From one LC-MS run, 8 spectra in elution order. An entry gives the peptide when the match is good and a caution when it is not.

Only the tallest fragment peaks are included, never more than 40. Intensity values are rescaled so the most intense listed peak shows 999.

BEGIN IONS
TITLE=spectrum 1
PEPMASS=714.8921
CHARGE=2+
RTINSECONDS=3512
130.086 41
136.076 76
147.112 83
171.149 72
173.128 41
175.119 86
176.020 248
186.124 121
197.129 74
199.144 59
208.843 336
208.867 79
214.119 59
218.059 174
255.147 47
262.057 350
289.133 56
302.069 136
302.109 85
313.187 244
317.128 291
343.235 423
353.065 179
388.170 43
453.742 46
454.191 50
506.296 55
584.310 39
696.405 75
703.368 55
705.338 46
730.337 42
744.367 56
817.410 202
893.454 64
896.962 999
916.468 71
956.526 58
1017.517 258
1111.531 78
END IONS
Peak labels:
y(1)	147.112
y(6)	703.368
y(8)	817.410
y(9)	916.468
y(10)	1017.517
b(2)	199.144
b(3)	313.187
y(1)-NH3	130.086
a(2)	171.149
Interpretation: VVNVTVGGNVDVEK
Chance of being right: 85%
Mods: none
Formula: C61H105N17O22
Explained intensity: 19%
Organism: Liquorilactobacillus hordei
Observed mass: 1427.770 Da

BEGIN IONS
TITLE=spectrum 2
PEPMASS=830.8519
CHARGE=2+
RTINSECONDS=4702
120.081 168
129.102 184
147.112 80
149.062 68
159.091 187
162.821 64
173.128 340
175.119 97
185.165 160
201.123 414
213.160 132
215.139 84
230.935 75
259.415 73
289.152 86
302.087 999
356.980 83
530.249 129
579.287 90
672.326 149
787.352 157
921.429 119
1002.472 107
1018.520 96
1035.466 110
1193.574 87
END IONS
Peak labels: -
Interpretation: unidentified
Observed mass: 1659.689 Da

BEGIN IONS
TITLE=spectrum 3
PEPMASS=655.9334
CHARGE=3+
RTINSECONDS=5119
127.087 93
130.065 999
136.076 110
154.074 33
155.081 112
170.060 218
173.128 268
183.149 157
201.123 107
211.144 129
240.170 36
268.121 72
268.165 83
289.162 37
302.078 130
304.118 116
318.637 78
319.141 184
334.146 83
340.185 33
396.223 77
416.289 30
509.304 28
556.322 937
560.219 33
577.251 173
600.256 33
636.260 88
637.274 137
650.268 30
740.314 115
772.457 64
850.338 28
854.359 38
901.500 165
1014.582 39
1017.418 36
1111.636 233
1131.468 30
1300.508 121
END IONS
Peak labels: -
Interpretation: no peptide assigned
Observed mass: 1964.778 Da
Several fragments fit a peptide of similar m/z: TVPLEDQLGVLK (2+, m/z 656.38): b(2) 201.123, y(4) 416.289, y(7) 772.457, y(8) 901.500, y(9) 1014.582, y(10) 1111.636

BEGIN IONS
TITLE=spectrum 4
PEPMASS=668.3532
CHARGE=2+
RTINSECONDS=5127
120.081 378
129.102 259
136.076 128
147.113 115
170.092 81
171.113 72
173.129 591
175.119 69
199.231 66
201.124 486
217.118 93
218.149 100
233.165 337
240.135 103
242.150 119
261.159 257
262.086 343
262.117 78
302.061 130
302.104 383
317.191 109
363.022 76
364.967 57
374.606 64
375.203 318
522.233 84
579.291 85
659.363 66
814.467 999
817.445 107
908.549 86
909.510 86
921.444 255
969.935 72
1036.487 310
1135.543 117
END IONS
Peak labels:
y(1)	147.113
y(2)	218.149
y(8)	814.467
b(2)	261.159
b(3)	375.203
b(4)	522.233
y(1)-H2O	129.102
y(2)-NH3	201.124
a(2)	233.165
internal-NM(ox)	262.086
internal-FN	262.117
imm. F	120.081
Interpretation: LFNM(ox)PSAEVIAK
Chance of being right: 75%
Observed mass: 1334.692 Da

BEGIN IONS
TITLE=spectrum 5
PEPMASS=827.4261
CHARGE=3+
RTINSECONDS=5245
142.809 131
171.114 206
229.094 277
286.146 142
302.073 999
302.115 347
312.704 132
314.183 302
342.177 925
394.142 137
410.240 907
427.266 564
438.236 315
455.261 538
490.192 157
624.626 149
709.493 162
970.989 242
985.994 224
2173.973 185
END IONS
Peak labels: -
Interpretation: unassigned
Observed mass: 2479.256 Da

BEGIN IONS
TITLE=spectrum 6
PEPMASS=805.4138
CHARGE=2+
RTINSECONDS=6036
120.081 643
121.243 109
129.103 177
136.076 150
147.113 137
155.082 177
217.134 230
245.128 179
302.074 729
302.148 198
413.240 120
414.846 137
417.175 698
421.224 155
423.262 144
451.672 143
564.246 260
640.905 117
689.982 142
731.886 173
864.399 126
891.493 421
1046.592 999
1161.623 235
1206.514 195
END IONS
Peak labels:
y(1)	147.113
y(3)	423.262
y(9)	1046.592
y(10)	1161.623
y(13)++	731.886
b(2)	245.128
b(3)	302.148
b(5)	564.246
y(1)-H2O	129.103
a(2)	217.134
internal-PG	155.082
internal-PGFD	417.175
imm. F	120.081
imm. Y	136.076
Interpretation: FPGFDPEIQGVYLK
Chance of being right: 95%
Mods: none
Formula: C78H112N16O21
Explained intensity: 65%
Organism: Liquorilactobacillus hordei
Observed mass: 1608.813 Da

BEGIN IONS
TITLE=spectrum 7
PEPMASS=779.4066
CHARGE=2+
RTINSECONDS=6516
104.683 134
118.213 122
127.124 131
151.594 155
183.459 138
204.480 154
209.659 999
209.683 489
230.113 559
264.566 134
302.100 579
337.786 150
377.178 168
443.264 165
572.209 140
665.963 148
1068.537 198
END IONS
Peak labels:
y(9)	1068.537
b(2)	230.113
b(3)	377.178
Interpretation: TQFIGLNFADIYR
Chance of being right: 60%
Observed mass: 1556.799 Da

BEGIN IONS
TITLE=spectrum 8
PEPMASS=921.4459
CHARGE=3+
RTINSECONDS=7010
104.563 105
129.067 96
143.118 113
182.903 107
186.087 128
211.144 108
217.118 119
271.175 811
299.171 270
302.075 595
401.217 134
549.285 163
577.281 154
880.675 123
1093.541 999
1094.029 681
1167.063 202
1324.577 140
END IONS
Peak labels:
y(12)	1324.577
y(21)++	1167.063
b(2)	129.067
b(3)	186.087
b(4)	299.171
b(6)	577.281
a(4)	271.175
a(6)	549.285
Interpretation: AGGIMFPIINSLSHSFGSSPEDNTQR
Chance of being right: 60%
Observed mass: 2761.316 Da

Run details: Conditions of this sample: organism: Liquorilactobacillus hordei; strain: TMW 1.1822; material: whole culture cells; treatment: none (single culture); time: 10 hour; medium: water kefir medium. Peptides were produced with trypsin as the protease. Fragment spectra were generated by HCD and measured on Q Exactive HF.